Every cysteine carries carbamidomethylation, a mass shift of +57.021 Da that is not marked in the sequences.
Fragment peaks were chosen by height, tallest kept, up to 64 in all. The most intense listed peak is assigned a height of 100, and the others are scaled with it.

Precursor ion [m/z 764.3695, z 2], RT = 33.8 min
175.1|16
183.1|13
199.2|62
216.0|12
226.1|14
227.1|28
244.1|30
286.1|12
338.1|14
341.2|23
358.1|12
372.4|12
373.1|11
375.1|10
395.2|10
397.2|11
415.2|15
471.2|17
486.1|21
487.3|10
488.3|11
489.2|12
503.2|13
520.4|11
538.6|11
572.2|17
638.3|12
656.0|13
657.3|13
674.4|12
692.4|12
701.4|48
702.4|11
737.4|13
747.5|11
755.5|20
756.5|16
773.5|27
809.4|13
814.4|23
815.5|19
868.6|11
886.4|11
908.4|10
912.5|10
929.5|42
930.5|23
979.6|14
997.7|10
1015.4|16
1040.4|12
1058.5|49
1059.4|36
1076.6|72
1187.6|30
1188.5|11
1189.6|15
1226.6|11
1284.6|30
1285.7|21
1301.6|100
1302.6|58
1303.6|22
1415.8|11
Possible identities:
- IINEEDIEAYYR, confident, 99%
Molecular formula: C68H102N16O24
Precursor error: -0.6 ppm
Bond coverage: 9 of 11
Observed mass: 1526.724 Da
Residues whose order the peaks leave open: A9-Y10
Fragment matches:
175.1|16 (y1)
183.1|13 (unassigned)
199.2|62 (a2)
216.0|12 (unassigned)
226.1|14 (unassigned)
227.1|28 (b2)
244.1|30 (unassigned)
286.1|12 (unassigned)
338.1|14 (y2)
341.2|23 (b3)
358.1|12 (unassigned)
372.4|12 (unassigned)
373.1|11 (unassigned)
375.1|10 (unassigned)
395.2|10 (unassigned)
397.2|11 (unassigned)
415.2|15 (unassigned)
471.2|17 (unassigned)
486.1|21 (unassigned)
487.3|10 (unassigned)
488.3|11 (unassigned)
489.2|12 (unassigned)
503.2|13 (unassigned)
520.4|11 (unassigned)
538.6|11 (unassigned)
572.2|17 (y4)
638.3|12 (unassigned)
656.0|13 (unassigned)
657.3|13 (unassigned)
674.4|12 (unassigned)
692.4|12 (unassigned)
701.4|48 (y5)
702.4|11 (y5 isotope)
737.4|13 (unassigned)
747.5|11 (unassigned)
755.5|20 (parent-H2O++)
756.5|16 (unassigned)
773.5|27 (unassigned)
809.4|13 (b7-H2O)
814.4|23 (y6)
815.5|19 (unassigned)
868.6|11 (unassigned)
886.4|11 (unassigned)
908.4|10 (unassigned)
912.5|10 (y7-NH3)
929.5|42 (y7)
930.5|23 (y7 isotope)
979.6|14 (unassigned)
997.7|10 (unassigned)
1015.4|16 (unassigned)
1040.4|12 (unassigned)
1058.5|49 (y8)
1059.4|36 (y8 isotope)
1076.6|72 (unassigned)
1187.6|30 (y9)
1188.5|11 (y9 isotope)
1189.6|15 (unassigned)
1226.6|11 (unassigned)
1284.6|30 (unassigned)
1285.7|21 (unassigned)
1301.6|100 (y10)
1302.6|58 (y10 isotope)
1303.6|22 (unassigned)
1415.8|11 (unassigned)

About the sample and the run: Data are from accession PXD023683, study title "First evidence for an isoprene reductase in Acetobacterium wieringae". Sample details: organism: enrichment culture (Acetobacterium wieringae and Comamonas sp.); material: cells; medium: H2/bicarbonate minimal medium; treatment: isoprene; time: 10 days. Proteolysis was carried out with trypsin. Setup: Orbitrap Fusion Lumos, HCD. Expect fragment mass errors of up to 0.5 m/z.